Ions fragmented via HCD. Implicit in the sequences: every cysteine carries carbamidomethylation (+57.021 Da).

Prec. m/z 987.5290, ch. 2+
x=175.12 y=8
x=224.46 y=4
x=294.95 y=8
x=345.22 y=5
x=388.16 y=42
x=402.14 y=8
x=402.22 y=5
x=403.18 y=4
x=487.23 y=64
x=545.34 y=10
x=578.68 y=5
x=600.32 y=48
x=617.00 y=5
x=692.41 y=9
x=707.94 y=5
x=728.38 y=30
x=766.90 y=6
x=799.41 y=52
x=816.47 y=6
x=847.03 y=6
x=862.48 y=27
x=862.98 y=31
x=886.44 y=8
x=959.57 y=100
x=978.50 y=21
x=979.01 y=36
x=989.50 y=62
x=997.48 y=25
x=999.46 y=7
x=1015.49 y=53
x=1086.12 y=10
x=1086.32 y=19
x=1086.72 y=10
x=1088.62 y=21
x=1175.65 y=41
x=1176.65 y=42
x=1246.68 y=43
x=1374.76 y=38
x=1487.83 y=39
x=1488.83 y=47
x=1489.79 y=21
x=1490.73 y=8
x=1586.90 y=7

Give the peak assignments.
y1: 175.12
y3: 345.22
b3: 388.16
b4: 487.23
y5: 545.34
b5: 600.32
y6: 692.41
b6: 728.38
b7: 799.41
y16 2+: 862.48
y16 2+ iso1: 862.98
b8: 886.44
y9: 959.57
precursor-NH3 2+: 979.01
b9-H2O: 997.48
b9: 1015.49
y10: 1088.62
y11: 1175.65
y11 iso1: 1176.65
y12: 1246.68
y13: 1374.76
y14: 1487.83
y14 iso1: 1488.83
y15: 1586.90

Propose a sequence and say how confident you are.
SYHVLQASEPGLFSLGLR
Est. probability: 99%
Alternative assignments: nothing close

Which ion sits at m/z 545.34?
Peak m/z 545.34 -> y5: the last 5 residues (SLGLR), charge 1+.

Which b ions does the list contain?
b3, b4, b5, b6, b7, b8 and b9.

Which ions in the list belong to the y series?
y1, y3, y5, y6, y9, y10, y11, y12, y13, y14, y15 and y16.